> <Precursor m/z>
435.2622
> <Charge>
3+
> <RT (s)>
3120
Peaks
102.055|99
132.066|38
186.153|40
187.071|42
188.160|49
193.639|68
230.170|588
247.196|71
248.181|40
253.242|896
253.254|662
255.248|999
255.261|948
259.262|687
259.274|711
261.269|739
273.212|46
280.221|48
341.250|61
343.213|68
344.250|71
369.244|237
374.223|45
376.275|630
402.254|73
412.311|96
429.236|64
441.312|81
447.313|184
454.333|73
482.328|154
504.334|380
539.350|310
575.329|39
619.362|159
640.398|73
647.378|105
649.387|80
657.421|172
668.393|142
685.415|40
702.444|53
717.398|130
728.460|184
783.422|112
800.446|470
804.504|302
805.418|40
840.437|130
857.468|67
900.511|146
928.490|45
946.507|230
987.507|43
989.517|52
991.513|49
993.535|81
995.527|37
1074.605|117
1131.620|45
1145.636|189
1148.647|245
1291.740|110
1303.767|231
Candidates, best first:
- [+229.1629]-RLGEDGAK[+229.1629] (prob. 0.99)
Monoisotopic mass: 1302.7661 Da; Mass error: -1.1 ppm; Bond coverage: 6 of 7; From protein: Dehydrogenase/reductase SDR family member 4 (MGAL_10B089677, A0A8B6C2Q4); Protein's organism: Mytilus galloprovincialis
Peaks accounted for: 102.055: imm E, 193.639: b1^2, 230.170: cleaved tag, 343.213: b4^2, 376.275: y1, 429.236: b6^2, 447.313: y2, 482.328: b2-NH3, 504.334: y3, 539.350: b3-NH3, 619.362: y4, 657.421: a4, 668.393: b4-NH3, 685.415: b4, 783.422: b5-NH3, 800.446: b5, 805.418: y6, 840.437: b6-NH3, 857.468: b6, 1303.767: precursor

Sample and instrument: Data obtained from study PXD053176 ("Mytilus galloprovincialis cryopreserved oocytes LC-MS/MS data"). Source organism: Mytilus galloprovincialis. The sample: material: oocytes; multiplexed conditions: seawater control, DMSO 1.5 M, ethylene glycol 1.5 M, each cryoprotectant with flash freezing or monitored slow freezing; fraction: 4. Protease: trypsin. Acquired on LTQ Orbitrap Elite.